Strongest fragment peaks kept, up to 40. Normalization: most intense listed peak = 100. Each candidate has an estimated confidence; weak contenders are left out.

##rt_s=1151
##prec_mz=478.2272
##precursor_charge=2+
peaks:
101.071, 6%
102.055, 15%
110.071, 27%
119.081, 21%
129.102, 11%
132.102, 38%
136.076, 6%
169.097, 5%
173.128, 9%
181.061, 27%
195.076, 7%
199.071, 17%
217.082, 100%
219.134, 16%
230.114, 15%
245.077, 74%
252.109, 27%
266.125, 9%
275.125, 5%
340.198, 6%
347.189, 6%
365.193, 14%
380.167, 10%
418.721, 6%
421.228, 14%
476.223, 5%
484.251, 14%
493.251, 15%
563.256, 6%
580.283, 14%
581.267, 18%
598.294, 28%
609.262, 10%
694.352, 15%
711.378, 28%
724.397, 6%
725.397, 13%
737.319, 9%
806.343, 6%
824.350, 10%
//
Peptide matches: {"DEINHQSL": "secure"}
Mods: none
Elemental formula: C39H62N12O16
Intensity explained: 74%
Cleavages seen: 6 of 7
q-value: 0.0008
Organism: Homo sapiens
Precursor neutral mass: 954.440 Da
Assignments:
* 101.071 = immonium Q
* 102.055 = immonium E
* 110.071 = immonium H
* 132.102 = y1
* 217.082 = a2
* 219.134 = y2
* 245.077 = b2
* 252.109 = NH internal
* 266.125 = HQ internal
* 347.189 = y3
* 365.193 = INH internal
* 380.167 = NHQ internal
* 484.251 = y4
* 493.251 = INHQ internal
* 580.283 = y5-H2O
* 581.267 = y5-NH3
* 598.294 = y5
* 609.262 = b5
* 694.352 = y6-NH3
* 711.378 = y6
* 737.319 = b6
* 806.343 = b7-H2O
* 824.350 = b7

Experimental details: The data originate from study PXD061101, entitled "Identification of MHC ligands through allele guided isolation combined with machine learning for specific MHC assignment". Sample source (organism): Homo sapiens. Sample conditions: strain: LP-1; material: cell line MHC class I immunopeptides; extract: sequential acetonitrile elution (mix). The peptides went into the measurement without being digested by a protease. Instrument used: Q Exactive. Fragmentation used: HCD.